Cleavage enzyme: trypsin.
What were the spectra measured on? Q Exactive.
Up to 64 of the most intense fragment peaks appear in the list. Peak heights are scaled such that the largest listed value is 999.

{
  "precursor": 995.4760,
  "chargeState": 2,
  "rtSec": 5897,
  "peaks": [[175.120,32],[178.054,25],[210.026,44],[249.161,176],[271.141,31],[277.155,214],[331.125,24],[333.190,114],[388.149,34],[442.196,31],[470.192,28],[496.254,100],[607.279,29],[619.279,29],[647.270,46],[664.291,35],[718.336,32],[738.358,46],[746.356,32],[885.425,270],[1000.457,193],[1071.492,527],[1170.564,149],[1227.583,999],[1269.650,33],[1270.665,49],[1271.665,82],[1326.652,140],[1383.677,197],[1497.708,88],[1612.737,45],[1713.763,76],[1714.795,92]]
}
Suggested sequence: YLTDNGVGVADFNQYGTR
Confidence: highly likely
Error: +7.3 ppm
Intensity explained: 90%
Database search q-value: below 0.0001
Precursor neutral mass: 1988.937 Da
Order not fixed by the main ion series: Y1-L2, N13-Q14
Explained peaks: y1 175.120; a2 249.161; int(NGV) 271.141; b2 277.155; int(TDN) 331.125; y3 333.190; int(TDNG) 388.149; y4 496.254; b5 607.279; b6-NH3 647.270; b6 664.291; y6 738.358; y7 885.425; y8 1000.457; y9 1071.492; y10 1170.564; y11 1227.583; y12 1326.652; y13 1383.677; y14 1497.708; y15 1612.737; y16 1713.763; b16 1714.795